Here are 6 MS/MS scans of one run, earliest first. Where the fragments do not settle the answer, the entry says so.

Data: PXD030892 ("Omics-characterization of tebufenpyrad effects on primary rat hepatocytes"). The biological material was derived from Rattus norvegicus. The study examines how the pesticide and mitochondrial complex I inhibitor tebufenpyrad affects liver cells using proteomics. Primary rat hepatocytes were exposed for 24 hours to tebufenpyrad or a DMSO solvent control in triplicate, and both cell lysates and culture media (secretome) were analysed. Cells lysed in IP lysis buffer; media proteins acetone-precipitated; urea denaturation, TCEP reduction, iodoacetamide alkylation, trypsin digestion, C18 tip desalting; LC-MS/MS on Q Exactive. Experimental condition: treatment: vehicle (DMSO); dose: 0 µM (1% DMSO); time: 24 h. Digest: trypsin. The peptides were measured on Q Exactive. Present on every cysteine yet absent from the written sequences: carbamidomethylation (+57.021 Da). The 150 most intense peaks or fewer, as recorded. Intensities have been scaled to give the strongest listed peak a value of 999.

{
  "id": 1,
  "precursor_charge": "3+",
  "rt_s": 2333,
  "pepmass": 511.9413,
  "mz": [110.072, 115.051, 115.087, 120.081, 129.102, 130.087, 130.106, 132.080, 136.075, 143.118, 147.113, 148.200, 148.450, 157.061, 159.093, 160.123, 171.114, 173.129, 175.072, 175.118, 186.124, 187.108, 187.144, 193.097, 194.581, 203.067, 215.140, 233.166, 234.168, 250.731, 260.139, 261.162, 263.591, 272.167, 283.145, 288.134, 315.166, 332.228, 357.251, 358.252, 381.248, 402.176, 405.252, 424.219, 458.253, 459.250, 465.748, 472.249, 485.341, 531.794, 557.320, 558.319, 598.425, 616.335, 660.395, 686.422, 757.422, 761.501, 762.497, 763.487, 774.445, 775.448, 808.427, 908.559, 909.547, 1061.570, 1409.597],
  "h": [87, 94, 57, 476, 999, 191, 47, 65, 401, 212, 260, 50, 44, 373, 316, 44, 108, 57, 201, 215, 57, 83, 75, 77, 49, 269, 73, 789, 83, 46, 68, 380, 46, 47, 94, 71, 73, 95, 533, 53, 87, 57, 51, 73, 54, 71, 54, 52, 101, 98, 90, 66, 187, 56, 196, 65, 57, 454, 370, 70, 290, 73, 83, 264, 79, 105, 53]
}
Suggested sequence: SDVGITWNSLQGKK picked at isotope +1
Probability correct: 0.99
Annotated peaks: 129.102 y1-H2O, 130.087 y1-NH3, 130.106 y1-H2O M+1, 147.113 y1, 159.093 imm. W, 175.072 a2, 203.067 b2, 315.166 int(NSL), 332.228 y3, 402.176 int(TWN), 472.249 b5, 616.335 y11 2+, 660.395 y6, 757.422 y7-NH3, 774.445 y7, 775.448 y7 M+1, 1061.570 y9

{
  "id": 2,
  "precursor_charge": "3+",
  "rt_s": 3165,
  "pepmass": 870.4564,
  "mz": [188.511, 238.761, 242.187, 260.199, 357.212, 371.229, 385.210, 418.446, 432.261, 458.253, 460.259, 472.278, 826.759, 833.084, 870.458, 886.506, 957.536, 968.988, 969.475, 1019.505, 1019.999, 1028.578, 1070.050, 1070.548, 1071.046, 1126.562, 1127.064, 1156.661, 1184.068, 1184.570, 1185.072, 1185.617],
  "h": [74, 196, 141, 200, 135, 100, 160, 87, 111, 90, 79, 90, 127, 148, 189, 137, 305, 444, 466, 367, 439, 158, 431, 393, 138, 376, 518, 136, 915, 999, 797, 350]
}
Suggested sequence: IKDLTTPYVRDEELSCSVLELK picked at isotope +1
Probability correct: 0.85
Close rivals: IKEVTTPYVRDEELSCSVLELK picked at isotope +1, 0.05
Annotated peaks, assuming the first: 242.187 b2, 260.199 y2, 357.212 b3, 371.229 y3-H2O, 458.253 b8-NH3 2+, 968.988 y16 2+, 1019.505 y17 2+, 1019.999 y17 2+ M+1, 1070.050 y18 2+, 1070.548 y18 2+ M+1, 1071.046 y18 2+ M+2, 1126.562 y19 2+, 1127.064 y19 2+ M+1, 1184.068 y20 2+, 1184.570 y20 2+ M+1, 1185.072 y20 2+ M+2

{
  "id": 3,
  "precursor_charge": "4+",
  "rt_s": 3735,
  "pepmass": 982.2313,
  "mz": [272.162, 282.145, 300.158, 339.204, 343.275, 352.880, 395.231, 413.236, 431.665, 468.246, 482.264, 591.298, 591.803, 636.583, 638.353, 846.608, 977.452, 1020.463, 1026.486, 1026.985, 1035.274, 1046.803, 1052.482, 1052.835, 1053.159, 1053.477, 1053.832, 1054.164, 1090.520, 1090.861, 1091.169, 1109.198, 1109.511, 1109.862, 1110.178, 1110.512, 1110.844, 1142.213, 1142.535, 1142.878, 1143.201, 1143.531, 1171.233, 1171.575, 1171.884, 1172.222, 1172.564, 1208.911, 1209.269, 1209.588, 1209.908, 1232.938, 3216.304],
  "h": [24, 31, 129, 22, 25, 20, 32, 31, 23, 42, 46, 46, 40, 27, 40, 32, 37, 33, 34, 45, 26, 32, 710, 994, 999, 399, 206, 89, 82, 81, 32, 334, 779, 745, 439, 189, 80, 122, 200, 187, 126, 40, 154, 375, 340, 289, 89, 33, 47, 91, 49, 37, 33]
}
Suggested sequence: EVALSVGIPENSIVFMADRGECVPGDREVESTSFAR picked at isotope +2
Probability correct: 0.60
Close rivals: anything else, 0.40
Annotated peaks: 272.162 a3, 282.145 b3-H2O, 300.158 b3, 395.231 b4-H2O, 413.236 b4, 482.264 b5-H2O, 591.298 y10 2+, 591.803 y10 2+ M+1, 638.353 b7-H2O, 977.452 p-NH3 4+, 1026.486 y18 2+, 1026.985 y18 2+ M+1, 1052.482 y28 3+, 1109.198 y30 3+, 1142.213 y31 3+, 1171.233 y32 3+, 1171.575 y32 3+ M+1, 1208.911 y33 3+

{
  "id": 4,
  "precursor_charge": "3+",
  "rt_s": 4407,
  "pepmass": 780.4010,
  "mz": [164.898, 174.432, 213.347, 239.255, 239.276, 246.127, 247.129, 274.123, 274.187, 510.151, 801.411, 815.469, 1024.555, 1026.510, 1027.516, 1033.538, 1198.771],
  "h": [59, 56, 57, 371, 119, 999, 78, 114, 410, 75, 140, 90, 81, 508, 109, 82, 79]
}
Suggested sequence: CIESLLQAIHFPQPLSDDVR picked at isotope +1
Probability correct: 0.60
Close rivals: anything else, 0.40
Annotated peaks: 246.127 a2, 247.129 a2 M+1, 274.123 b2, 274.187 y2, 801.411 y7, 1026.510 y9, 1027.516 y9 M+1

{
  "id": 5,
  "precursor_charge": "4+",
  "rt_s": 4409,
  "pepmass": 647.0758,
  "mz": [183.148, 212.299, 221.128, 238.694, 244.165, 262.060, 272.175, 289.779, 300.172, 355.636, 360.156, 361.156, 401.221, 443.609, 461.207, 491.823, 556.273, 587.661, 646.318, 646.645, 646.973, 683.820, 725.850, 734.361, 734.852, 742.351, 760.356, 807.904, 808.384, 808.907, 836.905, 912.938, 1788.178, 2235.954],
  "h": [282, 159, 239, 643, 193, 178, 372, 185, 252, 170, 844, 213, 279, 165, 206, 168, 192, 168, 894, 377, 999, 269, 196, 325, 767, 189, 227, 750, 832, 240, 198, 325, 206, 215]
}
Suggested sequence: WLTPFDPIFTEADTFHLDKYK picked at isotope +1
Probability correct: 0.90
Annotated peaks: 272.175 a2, 300.172 b2, 360.156 int(PFD), 361.156 int(PFD) M+1, 401.221 b3, 461.207 int(TPFD), 725.850 y12-NH3 2+, 734.361 y12 2+, 742.351 b6-H2O, 760.356 b6, 807.904 y13 2+

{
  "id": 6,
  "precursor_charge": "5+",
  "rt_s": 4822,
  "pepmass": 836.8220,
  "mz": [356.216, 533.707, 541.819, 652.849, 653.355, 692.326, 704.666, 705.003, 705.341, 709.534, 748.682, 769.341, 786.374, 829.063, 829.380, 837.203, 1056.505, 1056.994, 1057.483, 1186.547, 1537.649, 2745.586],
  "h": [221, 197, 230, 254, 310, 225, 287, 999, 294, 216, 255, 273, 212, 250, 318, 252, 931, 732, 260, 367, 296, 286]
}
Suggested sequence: TLQ[+0.9840]TLKLDYIDLYIIEMPMAFKPGEEFYPKDENGR picked at isotope +1
Probability correct: 0.35
Close rivals: TLQTLKLDYIDLYIIEMPMAFKPGEEFYPKDENGR picked at isotope +2, 0.25; anything else, 0.40
Annotated peaks, assuming the first: 653.355 b11 2+, 704.666 y18 3+, 705.003 y18 3+ M+1, 705.341 y18 3+ M+2, 829.063 y21 3+, 1056.505 y18 2+, 1186.547 y20 2+